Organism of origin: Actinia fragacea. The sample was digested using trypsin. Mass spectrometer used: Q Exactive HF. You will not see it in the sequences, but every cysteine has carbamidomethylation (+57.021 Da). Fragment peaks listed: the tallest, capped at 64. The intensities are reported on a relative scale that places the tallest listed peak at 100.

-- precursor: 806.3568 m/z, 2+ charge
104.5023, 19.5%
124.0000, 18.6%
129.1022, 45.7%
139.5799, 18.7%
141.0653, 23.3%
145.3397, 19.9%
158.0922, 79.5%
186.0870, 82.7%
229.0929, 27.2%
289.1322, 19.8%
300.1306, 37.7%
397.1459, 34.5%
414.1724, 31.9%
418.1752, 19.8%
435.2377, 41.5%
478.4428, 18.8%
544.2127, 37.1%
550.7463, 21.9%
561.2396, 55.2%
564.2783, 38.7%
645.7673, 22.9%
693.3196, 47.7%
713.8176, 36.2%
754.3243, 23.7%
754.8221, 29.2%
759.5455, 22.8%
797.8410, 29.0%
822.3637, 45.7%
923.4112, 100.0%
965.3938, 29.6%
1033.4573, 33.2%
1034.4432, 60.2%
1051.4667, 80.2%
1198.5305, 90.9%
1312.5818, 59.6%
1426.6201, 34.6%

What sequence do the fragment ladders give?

Since the precursor at m/z 806.3568 has charge 2+, its neutral mass is 1610.699 Da.

y series, C-terminal residue first, counted from water plus a proton (19.018):
y? 435.2377: +416.2199 = a stretch that the mass alone does not identify
y? 564.2783: +129.0406 = E
y? 693.3196: +129.0413 = E
y? 822.3637: +129.0441 = E
y? 923.4112: +101.0475 = T
y? 1051.4667: +128.0555 = Q
y? 1198.5305: +147.0638 = F
y? 1312.5818: +114.0513 = N
y? 1426.6201: +114.0383 = N
Final y -> MH+: 185.09 = possibly A + N, or G + Q (order not shown)

For the b series, read from the N-terminus and start from a proton (1.007):
b2 186.0870: +185.0797 = possibly A + N, or G + Q (order not shown)
b3 300.1306: +114.0436 = N
b4 414.1724: +114.0418 = N
b5 561.2396: +147.0672 = F

The steps fix [185.0797]NNFQTEEE[416.2199], where a mass stands for residues that they leave open.

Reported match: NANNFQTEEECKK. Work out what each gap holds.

The gap of 185.0797 is NA, calculated 185.080.
The gap of 416.2199 is C(+57.02)KK, calculated 416.221.
Calculated mass 1610.699 Da; observed 1610.699 Da.

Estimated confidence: near certain, 99%
Peak assignments: {"y3": 435.2377, "y4": 564.2783, "y5": 693.3196, "y6": 822.3637, "y7": 923.4112, "y8": 1051.4667, "y9": 1198.5305, "y10": 1312.5818, "y11": 1426.6201, "y11++": 713.8176, "b2": 186.0870, "b3": 300.1306, "b4": 414.1724, "b5": 561.2396, "y1-H2O": 129.1022, "y8-H2O": 1033.4573, "y8-NH3": 1034.4432, "b4-NH3": 397.1459, "b5-NH3": 544.2127, "a2": 158.0922, "p-NH3++": 797.8410, "NN internal": 229.0929, "CK internal": 289.1322, "ECK internal": 418.1752}